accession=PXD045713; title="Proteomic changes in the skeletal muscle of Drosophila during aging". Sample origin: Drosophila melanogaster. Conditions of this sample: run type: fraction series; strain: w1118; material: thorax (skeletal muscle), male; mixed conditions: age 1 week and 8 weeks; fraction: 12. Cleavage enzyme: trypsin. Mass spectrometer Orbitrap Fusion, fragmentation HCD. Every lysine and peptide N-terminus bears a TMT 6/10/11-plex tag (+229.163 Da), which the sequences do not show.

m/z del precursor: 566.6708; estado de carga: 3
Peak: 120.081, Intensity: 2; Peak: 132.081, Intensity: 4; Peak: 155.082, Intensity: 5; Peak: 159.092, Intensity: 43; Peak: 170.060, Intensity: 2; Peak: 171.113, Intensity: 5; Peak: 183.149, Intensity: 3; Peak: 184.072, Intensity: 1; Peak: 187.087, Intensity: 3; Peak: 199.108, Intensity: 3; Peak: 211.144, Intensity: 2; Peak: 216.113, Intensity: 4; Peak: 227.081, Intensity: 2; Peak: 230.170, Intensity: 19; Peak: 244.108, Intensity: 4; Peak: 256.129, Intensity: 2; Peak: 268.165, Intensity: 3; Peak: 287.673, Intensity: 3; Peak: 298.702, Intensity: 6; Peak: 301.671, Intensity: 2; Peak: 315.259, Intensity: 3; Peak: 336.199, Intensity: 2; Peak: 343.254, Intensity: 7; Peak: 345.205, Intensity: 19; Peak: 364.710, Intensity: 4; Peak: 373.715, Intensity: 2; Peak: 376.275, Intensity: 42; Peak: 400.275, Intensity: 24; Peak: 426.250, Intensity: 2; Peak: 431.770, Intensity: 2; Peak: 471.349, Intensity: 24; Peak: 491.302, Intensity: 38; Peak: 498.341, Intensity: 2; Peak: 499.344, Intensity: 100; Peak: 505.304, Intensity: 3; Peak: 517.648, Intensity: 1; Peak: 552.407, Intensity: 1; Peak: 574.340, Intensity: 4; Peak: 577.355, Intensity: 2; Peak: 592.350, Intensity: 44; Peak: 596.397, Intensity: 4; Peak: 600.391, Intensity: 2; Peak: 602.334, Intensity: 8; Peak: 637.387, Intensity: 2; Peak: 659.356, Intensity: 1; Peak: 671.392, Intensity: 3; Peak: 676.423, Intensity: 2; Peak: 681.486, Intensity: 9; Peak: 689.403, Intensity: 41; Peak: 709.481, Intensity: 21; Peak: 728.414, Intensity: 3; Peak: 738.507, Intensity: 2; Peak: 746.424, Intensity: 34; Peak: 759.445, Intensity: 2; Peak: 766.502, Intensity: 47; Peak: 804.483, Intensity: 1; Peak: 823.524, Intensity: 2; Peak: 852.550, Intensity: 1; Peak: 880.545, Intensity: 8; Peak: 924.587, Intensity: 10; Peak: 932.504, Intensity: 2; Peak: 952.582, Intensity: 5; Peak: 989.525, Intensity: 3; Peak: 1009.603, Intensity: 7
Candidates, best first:
1) LGVPLGWGPTDK (confidence 0.99)
Mods: only the fixed ones
Formula: C74[13C]8H130N16[15N]2O20
Mass error: -0.7 ppm
Backbone bonds with an ion: 11 of 11
Order not fixed by the main ion series: none
Explained peaks:
* 155.082 = int(GP)
* 159.092 = imm(W)
* 171.113 = int(LG)
* 183.149 = int(PL-CO)
* 199.108 = int(PT)
* 211.144 = int(PL)
* 216.113 = int(GW-CO)
* 230.170 = intact tag
* 244.108 = int(GW)
* 256.129 = int(GPT)
* 268.165 = int(PLG)
* 287.673 = y3-H2O^2+
* 315.259 = a1
* 336.199 = y4-H2O^2+
* 343.254 = b1
* 345.205 = y4^2+
* 364.710 = y5-H2O^2+
* 373.715 = y5^2+
* 376.275 = y1
* 400.275 = b2
* 471.349 = a3
* 491.302 = y2
* 499.344 = b3
* 574.340 = y3-H2O
* 592.350 = y3
* 596.397 = b4
* 671.392 = y4-H2O
* 681.486 = a5
* 689.403 = y4
* 709.481 = b5
* 728.414 = y5-H2O
* 738.507 = a6
* 746.424 = y5
* 766.502 = b6
* 924.587 = a7
* 932.504 = y6
* 952.582 = b7
* 989.525 = y7
* 1009.603 = b8